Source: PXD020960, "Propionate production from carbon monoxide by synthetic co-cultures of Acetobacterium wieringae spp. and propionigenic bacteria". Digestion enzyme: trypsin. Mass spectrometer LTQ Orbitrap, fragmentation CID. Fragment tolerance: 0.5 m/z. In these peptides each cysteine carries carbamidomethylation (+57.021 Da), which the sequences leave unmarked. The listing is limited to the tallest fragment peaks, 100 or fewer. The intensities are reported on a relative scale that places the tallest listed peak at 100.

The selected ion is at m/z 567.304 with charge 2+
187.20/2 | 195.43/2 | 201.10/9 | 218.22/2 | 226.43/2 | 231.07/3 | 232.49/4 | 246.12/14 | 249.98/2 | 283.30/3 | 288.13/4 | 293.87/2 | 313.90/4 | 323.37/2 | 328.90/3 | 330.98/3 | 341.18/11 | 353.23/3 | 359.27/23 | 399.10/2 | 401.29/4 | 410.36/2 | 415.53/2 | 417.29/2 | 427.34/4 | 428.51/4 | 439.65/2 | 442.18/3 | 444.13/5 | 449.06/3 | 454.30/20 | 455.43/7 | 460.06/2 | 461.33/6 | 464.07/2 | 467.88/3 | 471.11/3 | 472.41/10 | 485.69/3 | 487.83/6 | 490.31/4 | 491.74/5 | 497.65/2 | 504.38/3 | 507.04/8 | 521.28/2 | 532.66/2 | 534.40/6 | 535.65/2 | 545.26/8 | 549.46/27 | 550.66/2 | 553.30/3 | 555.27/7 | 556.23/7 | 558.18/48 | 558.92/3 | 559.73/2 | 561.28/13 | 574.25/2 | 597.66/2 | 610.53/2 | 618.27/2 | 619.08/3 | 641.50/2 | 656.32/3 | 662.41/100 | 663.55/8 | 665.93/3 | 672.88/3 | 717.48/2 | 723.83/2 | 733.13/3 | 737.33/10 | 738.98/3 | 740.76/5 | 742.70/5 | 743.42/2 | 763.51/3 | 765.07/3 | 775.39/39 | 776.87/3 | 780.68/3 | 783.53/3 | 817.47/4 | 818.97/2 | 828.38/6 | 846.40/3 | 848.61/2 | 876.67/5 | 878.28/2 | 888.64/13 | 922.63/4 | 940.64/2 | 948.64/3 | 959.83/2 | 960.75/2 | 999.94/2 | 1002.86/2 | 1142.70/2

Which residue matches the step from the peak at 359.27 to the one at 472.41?
The two peaks differ by 113.14; this matches leucine or isoleucine (L/I), residue mass 113.08.

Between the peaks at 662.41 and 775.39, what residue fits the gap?
The gap equals 112.98 and corresponds to leucine or isoleucine (L/I), which has a residue mass of 113.08.

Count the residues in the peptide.
It has 10 residues.

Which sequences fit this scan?
MNLLTGSEIR
Chance of being right: 99%

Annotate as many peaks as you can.
288.13 y2, 417.29 y3, 504.38 y4, 561.28 y5, 662.41 y6, 775.39 y7, 888.64 y8, 246.12 b2, 359.27 b3, 472.41 b4, 717.48 b7, 846.40 b8, 341.18 b3-18, 454.30 b4-18, 555.27 b5-18, 828.38 b8-18, 558.18 p-18(2+), 663.55 y6 M+1

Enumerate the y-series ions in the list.
y2, y3, y4, y5, y6, y7 and y8.

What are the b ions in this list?
b2, b3, b4, b7 and b8.